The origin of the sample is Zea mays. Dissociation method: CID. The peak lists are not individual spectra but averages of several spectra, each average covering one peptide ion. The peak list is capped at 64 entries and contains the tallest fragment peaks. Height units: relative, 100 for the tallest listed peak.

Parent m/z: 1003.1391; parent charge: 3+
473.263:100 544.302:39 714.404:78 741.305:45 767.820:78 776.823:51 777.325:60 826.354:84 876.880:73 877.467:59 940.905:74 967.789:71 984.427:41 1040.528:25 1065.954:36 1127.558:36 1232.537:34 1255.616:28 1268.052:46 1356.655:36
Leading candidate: DDVGHGTHTSSTAAGSAVTGASYYGLAPGTAK
ID confidence: strong
Molecular formula: C127H195N37O48
Explained intensity: 94%
Backbone bonds with an ion: 10 of 31
Residues whose order the peaks leave open: D1-S16, G20-A21, G25-L26, P28-K32
Interpreted peaks: 473.26 y5, 544.30 y6, 714.40 y8, 741.31 b16²⁺, 767.82 b17-H2O²⁺, 776.82 b17²⁺, 777.33 b17²⁺+i, 826.35 b18²⁺, 876.88 b19²⁺, 877.47 y9, 940.91 b21²⁺, 984.43 b22²⁺, 1040.53 y10, 1065.95 b23²⁺, 1127.56 y11, 1232.54 b26²⁺, 1255.62 y13, 1268.05 b27²⁺, 1356.66 y14